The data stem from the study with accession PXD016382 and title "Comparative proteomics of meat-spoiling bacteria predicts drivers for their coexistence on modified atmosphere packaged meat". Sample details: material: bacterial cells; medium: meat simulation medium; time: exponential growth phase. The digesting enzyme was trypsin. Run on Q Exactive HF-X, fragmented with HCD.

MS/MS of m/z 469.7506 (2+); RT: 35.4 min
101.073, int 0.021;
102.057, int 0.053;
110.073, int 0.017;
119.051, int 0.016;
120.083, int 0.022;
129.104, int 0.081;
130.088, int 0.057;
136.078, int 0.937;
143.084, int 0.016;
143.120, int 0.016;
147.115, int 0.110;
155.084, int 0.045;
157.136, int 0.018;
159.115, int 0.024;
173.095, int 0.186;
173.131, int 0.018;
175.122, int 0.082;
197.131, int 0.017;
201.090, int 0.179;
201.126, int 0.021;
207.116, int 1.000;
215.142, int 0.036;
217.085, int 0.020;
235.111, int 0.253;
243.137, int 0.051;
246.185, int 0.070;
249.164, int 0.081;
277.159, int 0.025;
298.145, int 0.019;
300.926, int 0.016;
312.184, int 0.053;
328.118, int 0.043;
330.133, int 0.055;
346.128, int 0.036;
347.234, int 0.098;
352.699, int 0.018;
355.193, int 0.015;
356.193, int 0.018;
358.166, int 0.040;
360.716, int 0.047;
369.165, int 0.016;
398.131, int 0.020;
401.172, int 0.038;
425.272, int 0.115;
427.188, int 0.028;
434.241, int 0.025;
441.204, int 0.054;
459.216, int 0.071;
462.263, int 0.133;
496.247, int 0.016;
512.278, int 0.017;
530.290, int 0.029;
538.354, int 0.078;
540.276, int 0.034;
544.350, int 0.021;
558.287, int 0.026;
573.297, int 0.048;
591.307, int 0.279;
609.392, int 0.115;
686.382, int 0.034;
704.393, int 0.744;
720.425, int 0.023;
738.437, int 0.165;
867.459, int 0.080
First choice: AYLEDTVK
Certainty: 99%
Formula: C42H67N9O15 | Calculated mass: 937.4757 Da | Error: +11.7 ppm | Backbone bonds with an ion: 7 of 7 | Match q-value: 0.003 | Species: Brochothrix thermosphacta | Precursor neutral mass: 937.487 Da | Peptide ends: one end was not made by the enzyme
Assigned peaks: immonium E = 102.057, y1-18 = 129.104, y1-17 = 130.088, immonium Y = 136.078, y1 = 147.115, int TV-28 = 173.131, int TV = 201.126, a2 = 207.116, int LE-28 = 215.142, int DT = 217.085, b2 = 235.111, int LE = 243.137, y2 = 246.185, int YL-28 = 249.164, int YL = 277.159, int EDT-18 = 328.118, int EDT = 346.128, y3 = 347.234, y6^2+ = 352.699, int LED = 358.166, int LEDT = 459.216, y4 = 462.263, y5-18 = 573.297, y5 = 591.307, y6-18 = 686.382, y6 = 704.393, y7 = 867.459